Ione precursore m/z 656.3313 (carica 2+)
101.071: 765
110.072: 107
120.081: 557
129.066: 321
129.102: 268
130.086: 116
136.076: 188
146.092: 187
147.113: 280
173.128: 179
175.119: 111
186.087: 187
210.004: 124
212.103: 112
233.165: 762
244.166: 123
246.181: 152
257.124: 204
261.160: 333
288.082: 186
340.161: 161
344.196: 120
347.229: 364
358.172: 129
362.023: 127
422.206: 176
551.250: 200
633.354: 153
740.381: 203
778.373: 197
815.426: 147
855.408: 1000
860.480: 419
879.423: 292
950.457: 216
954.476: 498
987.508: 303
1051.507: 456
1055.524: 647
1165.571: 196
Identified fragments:
147.113  y1 +K
422.206  y3 +M(+15.99)Q
551.250  y4 +E
778.373  y6 +NI
879.423  y7 +T
950.457  y8 +A
1051.507  y9 +T
261.160  b2 +IF
129.102  y1-H2O
130.086  y1-NH3
815.426  y7-CH4SO
987.508  y9-CH4SO
344.196  b3-H2O
233.165  a2
101.071  immonium Q
120.081  immonium F
Rank 1: IFTATNIEM(+15.99)QK
Estimated confidence: secure, 99%
Mods: oxidation on M9
Bond coverage: 7 of 10
Termini: one end was not made by the enzyme
Residues whose order the peaks leave open: I1-F2, N6-I7, M9-Q10

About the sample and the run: The sample was taken from Nitrososphaera viennensis EN76. Digestion protease: trypsin. Note that the instrument was Q Exactive HF. Fragments with a clear isotope pattern were recalculated as singly charged ions.